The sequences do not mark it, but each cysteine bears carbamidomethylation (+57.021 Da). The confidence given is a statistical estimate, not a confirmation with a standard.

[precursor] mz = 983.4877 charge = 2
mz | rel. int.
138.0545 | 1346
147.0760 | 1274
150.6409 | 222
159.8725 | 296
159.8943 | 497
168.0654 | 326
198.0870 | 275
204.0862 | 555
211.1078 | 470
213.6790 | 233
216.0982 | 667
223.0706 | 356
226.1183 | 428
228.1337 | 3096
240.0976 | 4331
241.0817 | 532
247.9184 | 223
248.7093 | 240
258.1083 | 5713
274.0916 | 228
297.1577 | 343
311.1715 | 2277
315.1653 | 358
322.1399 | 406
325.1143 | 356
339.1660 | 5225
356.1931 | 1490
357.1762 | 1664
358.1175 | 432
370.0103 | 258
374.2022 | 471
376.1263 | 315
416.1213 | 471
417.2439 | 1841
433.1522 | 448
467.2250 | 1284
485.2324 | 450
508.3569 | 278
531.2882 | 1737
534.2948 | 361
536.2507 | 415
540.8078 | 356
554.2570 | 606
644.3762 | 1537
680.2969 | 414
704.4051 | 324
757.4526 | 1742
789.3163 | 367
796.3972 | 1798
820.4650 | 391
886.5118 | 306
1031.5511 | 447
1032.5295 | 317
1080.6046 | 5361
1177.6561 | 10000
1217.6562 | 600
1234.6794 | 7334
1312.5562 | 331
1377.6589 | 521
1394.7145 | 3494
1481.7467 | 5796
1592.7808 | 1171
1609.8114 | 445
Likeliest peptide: EQVQSCGPPPELLNGNVK
Probability correct: 0.99
Not ruled out: nothing close
Modifications: only the fixed ones | Monoisotopic mass: 1964.9626 Da | Bond coverage: 12 of 17 | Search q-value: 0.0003 | Organism: Homo sapiens | Order not shown by the fragments: E1-Q2, G15-K18
Assigned peaks:
- 198.0870: internal QS-H2O
- 216.0982: internal QS
- 228.1337: internal QV
- 240.0976: b2-H2O
- 241.0817: b2-NH3
- 258.1083: b2
- 297.1577: internal VQS-H2O
- 315.1653: internal VQS
- 339.1660: b3-H2O
- 356.1931: internal QVQ
- 357.1762: b3
- 358.1175: internal QSC-H2O
- 376.1263: internal QSC
- 417.2439: y4
- 433.1522: internal QSCG
- 467.2250: b4-H2O
- 485.2324: b4
- 531.2882: y5
- 534.2948: internal PPPEL
- 540.8078: y10++
- 554.2570: b5-H2O
- 644.3762: y6
- 757.4526: y7
- 789.3163: b7
- 796.3972: y15-H2O++
- 886.5118: y8
- 1080.6046: y10
- 1177.6561: y11
- 1217.6562: y12-NH3
- 1234.6794: y12
- 1377.6589: y13-NH3
- 1394.7145: y13
- 1481.7467: y14
- 1592.7808: y15-NH3
- 1609.8114: y15

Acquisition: The sample was sourced from Homo sapiens. Label-free proteomics of cerebrospinal fluid from children with bacterial meningitis, viral meningitis and non-infected hospital controls. The aim is to find proteins that distinguish bacterial meningitis from the other groups as diagnostic biomarkers. Sample details: material: cerebrospinal fluid. The proteins underwent trypsin digestion. Instrument = Q Exactive. Processing: isotope clusters collapsed and converted to charge 1; other peaks left as measured.